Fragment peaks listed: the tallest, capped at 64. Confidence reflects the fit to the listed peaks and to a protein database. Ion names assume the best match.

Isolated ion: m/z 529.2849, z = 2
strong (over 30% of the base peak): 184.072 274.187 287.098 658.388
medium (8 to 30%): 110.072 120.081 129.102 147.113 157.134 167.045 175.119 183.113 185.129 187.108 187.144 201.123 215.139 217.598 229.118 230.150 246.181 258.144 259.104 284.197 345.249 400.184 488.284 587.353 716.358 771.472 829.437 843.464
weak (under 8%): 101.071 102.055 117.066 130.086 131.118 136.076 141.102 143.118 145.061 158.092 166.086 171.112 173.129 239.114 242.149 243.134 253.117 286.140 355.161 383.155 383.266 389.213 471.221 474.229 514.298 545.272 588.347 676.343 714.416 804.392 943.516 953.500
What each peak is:
y(1): 175.119
y(2): 274.187
y(3): 389.213
y(4): 488.284
y(5): 587.353
y(6): 658.388
y(7): 771.472
y(8): 943.516
b(2): 287.098
b(3): 400.184
b(4): 471.221
y(1)-17: 158.092
b(3)-17: 383.155
a(2): 259.104
AV-28 internal: 143.118
LA-28 internal: 157.134
AV internal: 171.112
LA internal: 185.129
D[Carbamidomethyl]L-28 internal: 258.144
LAV internal: 284.197
D[Carbamidomethyl]L internal: 286.140
LAVV internal: 383.266
Shortlist: {"ND[Carbamidomethyl]LAVVDVR": "uncertain, 55%", "[Carbamidomethyl]-NDLAVVDVR": "outside chance, 30%"}
The peaks do not settle the modification site.
From protein: Nucleolin (NCL, P19338); Species: Homo sapiens

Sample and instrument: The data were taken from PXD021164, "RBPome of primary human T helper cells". Sample origin: Homo sapiens. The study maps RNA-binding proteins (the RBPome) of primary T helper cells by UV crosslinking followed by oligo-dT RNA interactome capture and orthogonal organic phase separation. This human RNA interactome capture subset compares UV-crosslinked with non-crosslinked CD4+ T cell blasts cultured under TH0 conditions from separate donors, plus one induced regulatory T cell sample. Conditions of this sample: material: CD4+ T helper cells (TH0 culture); treatment: UV crosslinking; extract: oligo-dT RNA interactome capture eluate, RNase treated. Digested with trypsin. Acquisition details: instrument Q Exactive HF, fragmentation HCD.